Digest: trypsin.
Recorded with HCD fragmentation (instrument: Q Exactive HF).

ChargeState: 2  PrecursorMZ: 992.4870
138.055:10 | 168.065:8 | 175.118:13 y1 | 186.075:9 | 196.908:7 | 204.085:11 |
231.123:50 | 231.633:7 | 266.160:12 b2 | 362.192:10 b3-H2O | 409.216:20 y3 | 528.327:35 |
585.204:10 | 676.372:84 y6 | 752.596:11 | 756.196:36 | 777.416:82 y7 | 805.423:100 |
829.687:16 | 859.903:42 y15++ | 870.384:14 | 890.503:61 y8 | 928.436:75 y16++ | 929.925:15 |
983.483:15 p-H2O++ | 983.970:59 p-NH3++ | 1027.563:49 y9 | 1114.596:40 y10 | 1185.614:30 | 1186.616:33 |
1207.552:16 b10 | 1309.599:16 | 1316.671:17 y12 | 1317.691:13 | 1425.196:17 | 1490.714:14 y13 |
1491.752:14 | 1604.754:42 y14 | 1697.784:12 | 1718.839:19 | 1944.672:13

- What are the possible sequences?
  * KHNNC(+71.04)MASHLTPAVYAR	secure

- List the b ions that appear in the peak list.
  b2 and b10.

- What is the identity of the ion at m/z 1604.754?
  The ion y14 accounts for m/z 1604.754: the last 14 residues (NCMASHLTPAVYAR), charge 1+.

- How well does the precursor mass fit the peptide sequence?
  Calculated m/z: 992.4856; error: +1.4 ppm.

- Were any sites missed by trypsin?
  1 in total, after K1.